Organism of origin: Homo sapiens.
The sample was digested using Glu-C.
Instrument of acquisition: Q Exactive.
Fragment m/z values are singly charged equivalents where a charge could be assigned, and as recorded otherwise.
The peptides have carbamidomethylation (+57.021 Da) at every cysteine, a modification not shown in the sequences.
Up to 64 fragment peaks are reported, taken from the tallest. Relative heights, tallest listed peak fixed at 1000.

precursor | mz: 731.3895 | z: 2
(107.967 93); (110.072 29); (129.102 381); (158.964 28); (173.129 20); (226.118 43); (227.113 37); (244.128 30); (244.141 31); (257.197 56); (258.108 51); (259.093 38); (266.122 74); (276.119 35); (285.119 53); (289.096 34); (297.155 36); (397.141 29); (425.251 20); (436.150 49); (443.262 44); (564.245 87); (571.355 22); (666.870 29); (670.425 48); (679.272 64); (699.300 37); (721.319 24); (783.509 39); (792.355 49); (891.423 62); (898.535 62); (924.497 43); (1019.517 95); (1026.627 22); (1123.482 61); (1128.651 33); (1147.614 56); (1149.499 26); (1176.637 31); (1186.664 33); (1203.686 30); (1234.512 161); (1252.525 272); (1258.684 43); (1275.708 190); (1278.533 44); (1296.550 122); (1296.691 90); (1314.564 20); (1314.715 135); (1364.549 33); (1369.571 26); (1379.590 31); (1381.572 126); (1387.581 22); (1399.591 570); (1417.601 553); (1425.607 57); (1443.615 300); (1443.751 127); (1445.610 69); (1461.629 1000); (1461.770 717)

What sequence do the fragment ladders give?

The neutral mass calculated from the precursor m/z 731.3895 and charge 2+ is 1460.764 Da.

y series | from C-terminus | start H2O + H+ (19.018):
y2 276.119: +257.101 = a mass that would fit A + W, or C(+57.02) + P, or E + Q
y3 436.150: +160.031 = C(+57.02)
y4 564.245: +128.095 = K
y5 679.272: +115.027 = D
y6 792.355: +113.083 = L/I
y7 891.423: +99.068 = V
y8 1019.517: +128.094 = K
y9 1147.614: +128.097 = K
y10 1275.708: +128.094 = K
Gap from the last y ion to MH+: 186.06 = a mass that would fit W, or A + D, or E + G

Series: b; read from: N-terminus; start: a proton (1.007):
b ion 443.262: +442.255 = an unassigned stretch
b ion 571.355: +128.093 = K
b ion 670.425: +99.070 = V
b ion 783.509: +113.084 = L/I
b ion 898.535: +115.026 = D
b ion 1026.627: +128.092 = K
b ion 1186.664: +160.037 = C(+57.02)
b ion 1314.715: +128.051 = Q
MH+ minus water minus the last b ion: 129.05 = E

Combined: [186.06 Da]KKKVLDKCQE. These steps give only the mass of each gap. L stands for leucine or isoleucine, which have the same mass.

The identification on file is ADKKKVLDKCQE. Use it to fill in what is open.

186.06: AD, 186.064 by calculation
Peptide mass: 1460.766 Da (calculated).

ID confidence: 0.99
Identified fragments: 258.11 y2-18, 259.09 y2-17, 276.12 y2, 297.16 b3-18, 425.25 b4-18, 436.15 y3, 443.26 b4, 564.25 y4, 571.36 b5, 670.43 b6, 679.27 y5, 783.51 b7, 792.36 y6, 891.42 y7, 898.54 b8, 1019.52 y8, 1026.63 b9, 1147.61 y9, 1186.66 b10, 1258.68 y10-17, 1275.71 y10, 1314.72 b11, 1461.77 p